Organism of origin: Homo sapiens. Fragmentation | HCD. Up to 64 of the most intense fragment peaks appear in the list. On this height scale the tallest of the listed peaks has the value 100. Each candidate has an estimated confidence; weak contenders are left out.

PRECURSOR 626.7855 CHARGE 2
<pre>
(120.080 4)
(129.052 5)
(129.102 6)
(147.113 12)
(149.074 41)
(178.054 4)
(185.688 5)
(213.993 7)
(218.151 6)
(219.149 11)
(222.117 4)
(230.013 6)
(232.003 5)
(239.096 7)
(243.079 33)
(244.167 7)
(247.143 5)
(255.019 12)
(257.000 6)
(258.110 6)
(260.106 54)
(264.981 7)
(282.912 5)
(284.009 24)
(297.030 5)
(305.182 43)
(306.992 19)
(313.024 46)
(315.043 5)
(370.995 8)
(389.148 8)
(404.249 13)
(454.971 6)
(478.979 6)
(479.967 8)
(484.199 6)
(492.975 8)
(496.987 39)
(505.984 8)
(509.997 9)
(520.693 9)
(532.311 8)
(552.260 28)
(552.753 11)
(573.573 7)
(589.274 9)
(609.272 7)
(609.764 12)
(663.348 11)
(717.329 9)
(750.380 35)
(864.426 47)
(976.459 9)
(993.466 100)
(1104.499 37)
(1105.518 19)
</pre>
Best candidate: MQENSMQVSAK (99%)
Mods: none
Elemental formula: C49H85N15O19S2
Matched intensity: 52%
Bond coverage: 9 of 10
Protein match: Glypican-6 (GPC6, Q9Y625)
Position in protein: 326-336
Taxon: Homo sapiens
Residues the ladder does not order: M1-Q2
Fragment assignments:
y9 993.466
b2 260.106
y8 864.426
y3 305.182
y10-17 1104.499
y7 750.380
b2-17 243.079
y10-18^2 552.260
y4 404.249
y1 147.113
y10-17^2 552.753
y6 663.348
b3 389.148
y5 532.311
internal QE 258.110
y1-18 129.102
y2 218.151